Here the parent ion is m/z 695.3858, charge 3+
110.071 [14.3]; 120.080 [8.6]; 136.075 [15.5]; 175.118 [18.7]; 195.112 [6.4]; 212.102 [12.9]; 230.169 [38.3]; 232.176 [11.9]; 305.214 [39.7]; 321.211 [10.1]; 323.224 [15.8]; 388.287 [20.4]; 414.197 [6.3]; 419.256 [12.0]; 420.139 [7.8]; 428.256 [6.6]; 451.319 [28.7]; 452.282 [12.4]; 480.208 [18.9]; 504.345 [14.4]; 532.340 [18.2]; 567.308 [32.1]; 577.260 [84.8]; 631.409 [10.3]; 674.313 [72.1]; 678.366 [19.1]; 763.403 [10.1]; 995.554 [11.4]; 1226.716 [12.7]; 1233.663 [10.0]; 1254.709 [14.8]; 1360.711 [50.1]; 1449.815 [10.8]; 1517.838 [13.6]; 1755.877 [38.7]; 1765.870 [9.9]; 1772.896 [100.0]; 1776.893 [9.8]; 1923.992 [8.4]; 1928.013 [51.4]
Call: (tmtpro)-FDGRPTK(tmtpro)PPPNSY
Certainty: 85%
Competing matches: none
Formula: C83[13C]14H148N20[15N]4O26 | Error: +0.4 ppm | Protein match: Nucleolar transcription factor 1 (Ubtf, P25976) | Location: 293-305 | Peptide ends: one end was not made by the enzyme
Interpreted peaks: {"F immonium": 120.080, "Y immonium": 136.075, "cleaved tag": 305.214, "b1": 452.282, "y4": 480.208, "b2": 567.308, "y5": 577.260, "int(PTK(tmtpro))": 631.409, "y6": 674.313, "b4-NH3": 763.403, "y11": 1517.838}

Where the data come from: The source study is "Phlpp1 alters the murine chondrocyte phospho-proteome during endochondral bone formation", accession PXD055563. organism=Mus musculus. Sample conditions: material: chondrocytes; extract: total protein (unenriched); fraction: 11. Cleavage enzyme: trypsin. The peptides were measured on Orbitrap Fusion Lumos.